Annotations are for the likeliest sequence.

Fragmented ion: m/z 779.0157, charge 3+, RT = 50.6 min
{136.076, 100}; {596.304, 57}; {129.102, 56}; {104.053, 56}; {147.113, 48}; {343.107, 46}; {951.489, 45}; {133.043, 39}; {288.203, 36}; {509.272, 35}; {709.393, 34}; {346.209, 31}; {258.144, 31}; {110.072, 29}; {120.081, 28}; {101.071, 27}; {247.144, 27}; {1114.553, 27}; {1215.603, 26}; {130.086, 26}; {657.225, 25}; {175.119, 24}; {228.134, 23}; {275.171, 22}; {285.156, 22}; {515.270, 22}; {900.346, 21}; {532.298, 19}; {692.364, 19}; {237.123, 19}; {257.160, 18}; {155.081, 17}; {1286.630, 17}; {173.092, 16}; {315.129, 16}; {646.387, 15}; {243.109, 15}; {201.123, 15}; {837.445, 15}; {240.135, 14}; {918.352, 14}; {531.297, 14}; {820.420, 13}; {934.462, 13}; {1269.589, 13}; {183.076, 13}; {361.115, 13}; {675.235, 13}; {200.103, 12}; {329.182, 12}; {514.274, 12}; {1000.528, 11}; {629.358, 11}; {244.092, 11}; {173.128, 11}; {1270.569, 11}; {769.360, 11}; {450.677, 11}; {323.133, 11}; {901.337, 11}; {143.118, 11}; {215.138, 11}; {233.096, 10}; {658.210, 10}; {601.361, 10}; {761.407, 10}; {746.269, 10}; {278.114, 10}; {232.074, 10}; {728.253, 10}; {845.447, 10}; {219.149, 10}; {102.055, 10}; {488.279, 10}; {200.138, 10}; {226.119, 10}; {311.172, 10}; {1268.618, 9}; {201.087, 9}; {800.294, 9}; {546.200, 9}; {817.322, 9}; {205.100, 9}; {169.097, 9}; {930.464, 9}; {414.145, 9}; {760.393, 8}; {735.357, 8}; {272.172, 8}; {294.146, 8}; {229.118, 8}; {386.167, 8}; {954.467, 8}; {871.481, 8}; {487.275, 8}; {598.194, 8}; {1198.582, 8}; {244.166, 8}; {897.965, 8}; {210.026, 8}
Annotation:
m/z 101.07: immonium Q
m/z 102.06: a1
m/z 104.05: immonium M
m/z 129.10: y1-H2O
m/z 130.09: y1-NH3
m/z 133.04: immonium C(cam)
m/z 136.08: immonium Y
m/z 147.11: y1
m/z 173.09: a2
m/z 173.13: internal LS-CO
m/z 183.08: b2-H2O
m/z 200.10: internal AQ
m/z 201.09: b2
m/z 201.12: internal LS
m/z 205.10: internal TM-CO
m/z 232.07: internal AC[Carbamidomethyl]
m/z 233.10: internal TM
m/z 243.11: internal NQ
m/z 244.09: internal NE
m/z 257.16: y2-H2O
m/z 258.14: y2-NH3
m/z 275.17: y2
m/z 278.11: internal YN
m/z 315.13: internal ANE
m/z 329.18: y3-NH3
m/z 343.11: b3-H2O
m/z 346.21: y3
m/z 361.12: b3
m/z 386.17: internal ANEA
m/z 414.15: b4-H2O
m/z 509.27: y4
m/z 546.20: b5
m/z 596.30: y5
m/z 657.23: b6-H2O
m/z 658.21: b6-NH3
m/z 675.24: b6
m/z 692.36: y6-NH3
m/z 709.39: y6
m/z 746.27: b7
m/z 800.29: b8-NH3
m/z 817.32: b8
m/z 820.42: y7-NH3
m/z 837.45: y7
m/z 900.35: b9-H2O
m/z 901.34: b9-NH3
m/z 918.35: b9
m/z 934.46: y8-NH3
m/z 951.49: y8
m/z 1114.55: y9
m/z 1198.58: y10-NH3
m/z 1215.60: y10
m/z 1268.62: y11-H2O
m/z 1286.63: y11
Ranked matches: {"EAC[Carbamidomethyl]ANEAATMATYNQLSYAQK": "secure"}
Modifications: carbamidomethylation on C3
Elemental formula: C97H151N27O36S2
Precursor error: -0.2 ppm
Bonds covered: 18 of 20
Protein match: Stabilin-2 (STAB2, Q8WWQ8)
Organism: Homo sapiens

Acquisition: The biological material was derived from Homo sapiens. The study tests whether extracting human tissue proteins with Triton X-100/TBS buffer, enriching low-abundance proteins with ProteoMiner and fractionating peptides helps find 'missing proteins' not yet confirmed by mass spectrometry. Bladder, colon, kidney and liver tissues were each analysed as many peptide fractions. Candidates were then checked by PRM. Proteolysis: trypsin. Acquired with HCD fragmentation.